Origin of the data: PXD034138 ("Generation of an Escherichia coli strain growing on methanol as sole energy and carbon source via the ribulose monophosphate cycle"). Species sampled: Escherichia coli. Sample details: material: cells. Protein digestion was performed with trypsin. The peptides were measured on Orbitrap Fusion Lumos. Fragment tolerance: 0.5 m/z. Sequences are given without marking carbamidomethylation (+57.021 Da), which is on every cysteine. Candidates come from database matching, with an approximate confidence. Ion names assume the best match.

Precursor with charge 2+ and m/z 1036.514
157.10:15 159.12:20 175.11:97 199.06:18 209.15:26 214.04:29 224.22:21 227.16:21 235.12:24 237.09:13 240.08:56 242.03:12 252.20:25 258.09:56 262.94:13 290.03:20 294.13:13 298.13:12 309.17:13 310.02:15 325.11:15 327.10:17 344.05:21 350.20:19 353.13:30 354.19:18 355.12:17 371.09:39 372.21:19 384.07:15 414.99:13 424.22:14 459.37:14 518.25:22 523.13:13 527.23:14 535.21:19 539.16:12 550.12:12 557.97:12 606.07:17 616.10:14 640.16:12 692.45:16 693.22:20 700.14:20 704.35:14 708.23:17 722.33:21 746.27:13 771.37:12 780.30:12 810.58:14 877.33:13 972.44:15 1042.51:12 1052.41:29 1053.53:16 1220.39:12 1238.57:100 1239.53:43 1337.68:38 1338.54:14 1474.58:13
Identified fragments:
mz,ion
1238.57,y10
175.11,y1
258.09,b2
240.08,b2-H2O
1239.53,y10 isotope
371.09,b3
1337.68,y11
353.13,b3-H2O
1052.41,y9
518.25,y4
290.03,y2
159.12,imm W
1053.53,y9 isotope
157.10,y1-H2O
1338.54,y11 isotope
1474.58,y12
780.30,y6
Proposed peptides:
1) EQLLNHVWGTNVYVEDR - 0.99
Monoisotopic mass: 2071.0123 Da; Share of listed intensity explained: 45%; Species: Escherichia coli; Precursor neutral mass: 2071.013 Da; Stretches of unproven order: E1-Q2, L4-N5, G9-N11, V12-Y13, V14-E15